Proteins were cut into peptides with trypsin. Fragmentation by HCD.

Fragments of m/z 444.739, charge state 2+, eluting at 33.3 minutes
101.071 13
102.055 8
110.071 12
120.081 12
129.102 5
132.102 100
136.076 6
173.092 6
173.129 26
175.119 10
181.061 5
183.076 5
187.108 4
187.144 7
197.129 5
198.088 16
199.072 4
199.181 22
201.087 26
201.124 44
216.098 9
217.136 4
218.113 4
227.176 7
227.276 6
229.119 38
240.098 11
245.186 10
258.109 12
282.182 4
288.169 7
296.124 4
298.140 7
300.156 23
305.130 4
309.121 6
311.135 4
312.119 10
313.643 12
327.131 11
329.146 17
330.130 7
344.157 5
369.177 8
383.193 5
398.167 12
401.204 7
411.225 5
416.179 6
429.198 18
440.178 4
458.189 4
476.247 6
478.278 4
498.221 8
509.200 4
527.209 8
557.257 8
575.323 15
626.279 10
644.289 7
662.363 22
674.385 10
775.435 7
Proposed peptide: VEAEQSLI
Conf.: 99%
Competing matches: none
Monoisotopic mass: 887.4600 Da | Share of listed intensity explained: 47% | Bonds covered: 6 of 7 | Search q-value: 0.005 | Residues the ladder does not order: V1-E2
Peaks accounted for:
101.07,Imm-Q
102.06,Imm-E
132.10,y1
201.12,a2
227.18,y2-H2O
229.12,b2
245.19,y2
300.16,b3
311.14,internal AEQ-H2O
312.12,internal EAE-H2O
329.15,internal AEQ
330.13,internal EAE
401.20,a4
416.18,internal AEQS
429.20,b4
458.19,internal EAEQ
557.26,b5
626.28,b6-H2O
644.29,b6